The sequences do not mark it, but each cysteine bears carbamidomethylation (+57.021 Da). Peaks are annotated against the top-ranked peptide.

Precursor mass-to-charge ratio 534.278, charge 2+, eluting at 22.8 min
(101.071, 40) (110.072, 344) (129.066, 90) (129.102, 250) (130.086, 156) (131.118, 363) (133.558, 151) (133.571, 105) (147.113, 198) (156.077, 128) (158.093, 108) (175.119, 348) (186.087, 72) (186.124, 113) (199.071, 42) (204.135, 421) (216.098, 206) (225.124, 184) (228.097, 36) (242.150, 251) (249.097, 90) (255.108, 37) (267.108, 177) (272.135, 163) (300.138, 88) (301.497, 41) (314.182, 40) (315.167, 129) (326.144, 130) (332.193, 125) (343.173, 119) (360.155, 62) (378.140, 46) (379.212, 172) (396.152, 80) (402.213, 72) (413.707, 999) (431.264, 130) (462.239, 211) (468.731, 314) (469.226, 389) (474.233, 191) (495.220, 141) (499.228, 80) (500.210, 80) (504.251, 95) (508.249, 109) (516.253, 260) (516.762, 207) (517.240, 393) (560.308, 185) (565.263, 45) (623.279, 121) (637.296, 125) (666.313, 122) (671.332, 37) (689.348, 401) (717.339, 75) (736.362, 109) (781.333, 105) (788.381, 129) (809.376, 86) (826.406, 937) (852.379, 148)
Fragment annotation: 147.113 -> y1, 204.135 -> y2, 332.193 -> y3, 431.264 -> y4, 560.308 -> y5, 689.348 -> y6, 826.406 -> y7, 413.707 -> y7++, 242.150 -> b2, 379.212 -> b3, 508.249 -> b4, 637.296 -> b5, 736.362 -> b6, 129.102 -> y1-H2O, 130.086 -> y1-NH3, 186.124 -> y2-H2O, 314.182 -> y3-H2O, 315.167 -> y3-NH3, 671.332 -> y6-H2O, 809.376 -> y7-NH3, 468.731 -> y8-H2O++, 469.226 -> y8-NH3++, 225.124 -> b2-NH3, 158.093 -> QG-CO internal, 186.087 -> QG internal, 249.097 -> HE-H2O internal, 267.108 -> HE internal, 378.140 -> HEE-H2O internal, 396.152 -> HEE internal, 495.220 -> HEEV internal, 101.071 -> immonium Q, 110.072 -> immonium H
First choice: LQHEEVQGK (0.99)
Elemental formula: C45H74N14O16
Bonds covered: 7 of 8
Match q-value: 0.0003
Residues whose order the peaks leave open: L1-Q2

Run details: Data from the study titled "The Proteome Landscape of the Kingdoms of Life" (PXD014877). Experimental condition: organism: Gallus gallus; fraction: high-pH fraction 7. Cleavage enzyme: trypsin. Fragmentation: HCD; instrument: Q Exactive.